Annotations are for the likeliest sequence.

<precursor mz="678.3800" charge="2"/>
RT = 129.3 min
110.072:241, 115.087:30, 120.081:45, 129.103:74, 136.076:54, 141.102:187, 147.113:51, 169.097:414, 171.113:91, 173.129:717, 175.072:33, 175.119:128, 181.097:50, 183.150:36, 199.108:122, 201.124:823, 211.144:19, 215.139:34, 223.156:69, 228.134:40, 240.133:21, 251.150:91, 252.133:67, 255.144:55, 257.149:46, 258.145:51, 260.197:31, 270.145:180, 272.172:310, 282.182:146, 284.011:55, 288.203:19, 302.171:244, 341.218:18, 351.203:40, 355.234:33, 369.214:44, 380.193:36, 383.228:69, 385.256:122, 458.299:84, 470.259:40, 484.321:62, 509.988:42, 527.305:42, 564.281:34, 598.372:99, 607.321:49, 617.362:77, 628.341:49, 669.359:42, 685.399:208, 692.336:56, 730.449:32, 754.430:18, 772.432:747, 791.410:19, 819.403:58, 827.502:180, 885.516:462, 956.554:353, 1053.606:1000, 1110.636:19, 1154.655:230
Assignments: y1 at 175.119 | y2 at 272.172 | y3 at 385.256 | y4 at 484.321 | y5 at 598.372 | y6 at 685.399 | y7 at 772.432 | y8 at 885.516 | y9 at 956.554 | y10 at 1053.606 | y10 2+ at 527.305 | y11 at 1154.655 | b2 at 201.124 | b3 at 302.171 | b5 at 470.259 | y2-NH3 at 255.144 | a2 at 173.129 | PA-CO internal at 141.102 | PA internal at 169.097 | TP-CO internal at 171.113 | SS internal at 175.072 | TP-H2O internal at 181.097 | LP-CO internal at 183.150 | TP internal at 199.108 | LP internal at 211.144 | TPA-H2O internal at 252.133 | TPA internal at 270.145 | PAL internal at 282.182 | VTPA internal at 369.214 | TPAL internal at 383.228
Peptide candidates:
1. TVTPALSSNVLPR isolated at M+1	90%
Monoisotopic mass: 1353.7616 Da | Matched intensity: 79% | Backbone bonds with an ion: 11 of 12 | Source protein: Endoplasmic reticulum junction formation protein lunapark (LNPK, Q9C0E8) | Position in protein: 211-223

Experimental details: Organism(s): Homo sapiens. Sample conditions: strain: HEK293T; material: cells; method: Q Exactive, data-dependent MS/MS. The protein sample was treated with trypsin for digestion. Fragmentation by HCD.